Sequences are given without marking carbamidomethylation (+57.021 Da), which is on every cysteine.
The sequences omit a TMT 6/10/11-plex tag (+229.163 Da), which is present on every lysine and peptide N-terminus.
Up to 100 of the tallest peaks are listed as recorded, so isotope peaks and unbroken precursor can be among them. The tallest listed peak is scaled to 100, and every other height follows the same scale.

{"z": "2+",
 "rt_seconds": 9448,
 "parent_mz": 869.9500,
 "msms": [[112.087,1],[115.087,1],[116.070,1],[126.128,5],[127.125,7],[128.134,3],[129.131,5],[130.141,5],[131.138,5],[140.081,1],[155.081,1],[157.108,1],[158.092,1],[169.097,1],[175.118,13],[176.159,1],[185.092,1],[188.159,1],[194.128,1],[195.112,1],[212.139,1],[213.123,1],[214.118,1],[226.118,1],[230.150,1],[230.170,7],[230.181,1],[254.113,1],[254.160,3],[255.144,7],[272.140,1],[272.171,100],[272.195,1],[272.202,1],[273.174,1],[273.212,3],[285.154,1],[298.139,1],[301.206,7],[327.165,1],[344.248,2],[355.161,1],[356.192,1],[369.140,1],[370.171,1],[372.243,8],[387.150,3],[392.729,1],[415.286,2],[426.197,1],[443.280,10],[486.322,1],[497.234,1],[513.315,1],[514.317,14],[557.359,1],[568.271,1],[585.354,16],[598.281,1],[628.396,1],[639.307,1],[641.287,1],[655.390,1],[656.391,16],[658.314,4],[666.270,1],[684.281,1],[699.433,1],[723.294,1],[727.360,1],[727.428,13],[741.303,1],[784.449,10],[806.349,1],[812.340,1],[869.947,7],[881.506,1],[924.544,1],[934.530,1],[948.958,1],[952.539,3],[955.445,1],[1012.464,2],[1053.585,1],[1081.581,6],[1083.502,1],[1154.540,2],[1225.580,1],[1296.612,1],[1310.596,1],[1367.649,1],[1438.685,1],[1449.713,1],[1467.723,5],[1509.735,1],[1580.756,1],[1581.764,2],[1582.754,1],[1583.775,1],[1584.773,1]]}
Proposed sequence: AAAAAAAGPAEPSSDPR, probability 0.99
Mods: only the fixed ones | Molecular formula: C70[13C]4H120N21[15N]O26 | Calculated monoisotopic mass: 1737.8849 Da | Precursor error: +0.3 ppm | Share of listed intensity explained: 93% | Cleavages seen: 13 of 16 | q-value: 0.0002 | Protein: Uncharacterized protein (CHLRE_09g389150v5, A0A2K3DDM6)
Peak labels: 175.118: y1+ | 272.171: y2+ | 658.314: y6+ | 955.445: y9+ | 1012.464: y10+ | 1083.502: y11+ | 1154.540: y12+ | 1225.580: y13+ | 1296.612: y14+ | 1367.649: y15+ | 1438.685: y16+ | 301.206: b1+ | 372.243: b2+ | 443.280: b3+ | 514.317: b4+ | 585.354: b5+ | 656.391: b6+ | 727.428: b7+ | 784.449: b8+ | 881.506: b9+ | 952.539: b10+ | 1081.581: b11+ | 1467.723: b15+ | 157.108: y1-H2O+ | 158.092: y1-NH3+ | 254.160: y2-H2O+ | 255.144: y2-NH3+ | 370.171: y3-NH3+ | 641.287: y6-NH3+ | 934.530: b10-H2O+ | 1449.713: b15-H2O+ | 273.212: a1+ | 344.248: a2+ | 415.286: a3+ | 486.322: a4+ | 557.359: a5+ | 628.396: a6+ | 699.433: a7+ | 924.544: a10+ | 1053.585: a11+ | 869.947: precursor++ | 155.081: int. GP | 169.097: int. PA | 185.092: int. PS | 214.118: int. AAA | 226.118: int. AGP | 285.154: int. AAAA | 298.139: int. PAE | 355.161: int. GPAE | 387.150: int. PSSD | 112.087: Imm-R-NH3 | 230.170: tag ion | 126.128: reporter ion | 127.125: reporter ion | 128.134: reporter ion | 129.131: reporter ion | 130.141: reporter ion | 131.138: reporter ion | 273.174: y2+ M+1

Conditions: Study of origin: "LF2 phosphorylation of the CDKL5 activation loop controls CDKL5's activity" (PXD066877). Organism: Chlamydomonas reinhardtii. Sample details: method: TMT 6-plex, Q Exactive Plus. The digesting enzyme was trypsin. Fragmentation by HCD.